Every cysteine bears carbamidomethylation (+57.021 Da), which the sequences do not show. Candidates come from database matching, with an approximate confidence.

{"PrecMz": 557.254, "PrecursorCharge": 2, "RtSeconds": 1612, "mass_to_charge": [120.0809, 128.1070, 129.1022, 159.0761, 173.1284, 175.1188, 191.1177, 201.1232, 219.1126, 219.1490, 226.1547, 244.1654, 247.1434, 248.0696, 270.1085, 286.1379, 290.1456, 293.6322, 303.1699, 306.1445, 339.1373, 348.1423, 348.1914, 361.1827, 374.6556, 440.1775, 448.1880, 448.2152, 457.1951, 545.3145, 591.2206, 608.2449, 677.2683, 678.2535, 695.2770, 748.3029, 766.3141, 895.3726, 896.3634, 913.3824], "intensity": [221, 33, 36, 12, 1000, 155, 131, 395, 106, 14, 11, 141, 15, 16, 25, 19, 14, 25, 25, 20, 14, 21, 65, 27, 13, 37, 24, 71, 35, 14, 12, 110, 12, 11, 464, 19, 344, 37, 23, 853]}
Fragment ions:
| m/z | ion |
|---|---|
| 175.1188 | y1+ |
| 290.1456 | y2+ |
| 361.1827 | y3+ |
| 448.2152 | y4+ |
| 608.2449 | y5+ |
| 695.2770 | y6+ |
| 348.1423 | y6++ |
| 766.3141 | y7+ |
| 913.3824 | y8+ |
| 457.1951 | y8++ |
| 201.1232 | b2+ |
| 348.1914 | b3+ |
| 591.2206 | y5-NH3+ |
| 677.2683 | y6-H2O+ |
| 678.2535 | y6-NH3+ |
| 339.1373 | y6-H2O++ |
| 748.3029 | y7-H2O+ |
| 374.6556 | y7-H2O++ |
| 895.3726 | y8-H2O+ |
| 896.3634 | y8-NH3+ |
| 448.1880 | y8-H2O++ |
| 173.1284 | a2+ |
| 159.0761 | internal-AS |
| 191.1177 | internal-FA-CO |
| 219.1126 | internal-FA |
| 219.1490 | internal-VF-CO |
| 247.1434 | internal-VF |
| 248.0696 | internal-SC |
| 306.1445 | internal-FAS |
| 120.0809 | imm(F) |
Plausible peptides:
1. TVFASCSADR: very strong, 99%
Modifications: only the fixed ones; Theoretical neutral mass: 1112.4921 Da; Protein match: Glutamate-rich WD repeat-containing protein 1 (A0A0F7SII3); Organism: Phaffia rhodozyma; Precursor neutral mass: 1112.493 Da; Order taken from the database: T1-V2

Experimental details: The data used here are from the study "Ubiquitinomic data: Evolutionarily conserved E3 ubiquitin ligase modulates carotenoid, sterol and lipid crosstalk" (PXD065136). Biological source: Phaffia rhodozyma. Sample details: strain: CBS 6938; material: cells; time: 12 h culture; extract: K-ε-GG ubiquitin remnant peptide enrichment. Peptides were generated by digestion with trypsin. How were the spectra acquired? On Q Exactive HF-X, using HCD.